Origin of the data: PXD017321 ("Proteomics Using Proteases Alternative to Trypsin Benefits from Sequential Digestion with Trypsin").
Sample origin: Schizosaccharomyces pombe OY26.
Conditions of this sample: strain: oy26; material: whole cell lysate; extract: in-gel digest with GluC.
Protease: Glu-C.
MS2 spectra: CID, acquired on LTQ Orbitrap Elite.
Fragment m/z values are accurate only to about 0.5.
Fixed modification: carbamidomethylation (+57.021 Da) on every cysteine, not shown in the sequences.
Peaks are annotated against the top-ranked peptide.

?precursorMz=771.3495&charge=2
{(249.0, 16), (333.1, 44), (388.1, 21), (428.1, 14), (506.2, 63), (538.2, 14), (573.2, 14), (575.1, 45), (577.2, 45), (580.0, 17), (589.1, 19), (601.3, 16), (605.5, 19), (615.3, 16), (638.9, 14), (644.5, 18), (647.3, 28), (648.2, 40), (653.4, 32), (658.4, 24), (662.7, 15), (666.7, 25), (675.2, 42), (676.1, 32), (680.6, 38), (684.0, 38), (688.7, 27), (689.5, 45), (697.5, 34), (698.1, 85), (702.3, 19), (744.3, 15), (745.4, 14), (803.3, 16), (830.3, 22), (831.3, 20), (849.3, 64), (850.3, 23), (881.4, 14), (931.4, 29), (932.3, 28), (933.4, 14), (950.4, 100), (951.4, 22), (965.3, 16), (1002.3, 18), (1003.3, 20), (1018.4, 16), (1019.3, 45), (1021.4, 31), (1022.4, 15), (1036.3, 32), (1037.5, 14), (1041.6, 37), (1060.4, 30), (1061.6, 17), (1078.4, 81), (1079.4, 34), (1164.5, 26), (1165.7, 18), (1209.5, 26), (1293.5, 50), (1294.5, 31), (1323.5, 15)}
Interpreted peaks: y2 = 249.0, b3 = 333.1, y4 = 506.2, b6-NH3 = 575.1, y5 = 577.2, y12^2 = 605.5, b13^2 = 647.3, y6 = 648.2, b7-H2O = 675.2, y7-H2O = 744.3, y8 = 849.3, y8 M+1 = 850.3, y9 = 950.4, y9 M+1 = 951.4, b10 = 965.3, b11-H2O = 1018.4, b11-NH3 = 1019.3, y10 = 1021.4, y10 M+1 = 1022.4, b11 = 1036.3, y11 = 1078.4, y11 M+1 = 1079.4, b12 = 1164.5, b12 M+1 = 1165.7, y12 = 1209.5, b13 = 1293.5, b13 M+1 = 1294.5, y13 = 1323.5
Best candidate: FANMGATSNAAKETE, probability 0.99
Precursor mass error: +1.1 ppm
Share of listed intensity explained: 54%
Taxon: Schizosaccharomyces pombe
Precursor neutral mass: 1540.684 Da
Stretches of unproven order: F1-A2, S8-N9, T14-E15